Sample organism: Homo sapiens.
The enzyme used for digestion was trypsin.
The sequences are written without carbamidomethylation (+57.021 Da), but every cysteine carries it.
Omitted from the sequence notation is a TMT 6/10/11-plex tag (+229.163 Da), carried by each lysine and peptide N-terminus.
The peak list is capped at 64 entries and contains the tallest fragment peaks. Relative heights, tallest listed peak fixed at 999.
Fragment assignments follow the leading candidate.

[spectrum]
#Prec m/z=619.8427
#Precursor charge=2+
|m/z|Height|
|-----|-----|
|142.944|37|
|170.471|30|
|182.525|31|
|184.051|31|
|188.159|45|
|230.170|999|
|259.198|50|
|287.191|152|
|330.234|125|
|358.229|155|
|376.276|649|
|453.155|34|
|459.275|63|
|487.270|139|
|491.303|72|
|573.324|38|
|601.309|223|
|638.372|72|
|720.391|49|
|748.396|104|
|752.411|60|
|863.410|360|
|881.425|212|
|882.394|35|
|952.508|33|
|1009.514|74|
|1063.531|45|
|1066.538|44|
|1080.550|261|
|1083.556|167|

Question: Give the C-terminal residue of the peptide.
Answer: It is lysine (K).

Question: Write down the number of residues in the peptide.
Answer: It has 7 residues.

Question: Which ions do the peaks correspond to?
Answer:
- y1 +K, 376.276
- y2 +D, 491.303
- y3 +F, 638.372
- y4 +N, 752.411
- b1 +G, 287.191
- b2 +A, 358.229
- b3 +E, 487.270
- b4 +N, 601.309
- b6 +FD, 863.410
- a1, 259.198
- a2, 330.234
- a3, 459.275
- a4, 573.324
- tag ion, 230.170

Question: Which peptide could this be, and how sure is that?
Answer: {"GAENFDK": "99%"}

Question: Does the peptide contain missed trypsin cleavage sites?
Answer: The peptide contains none.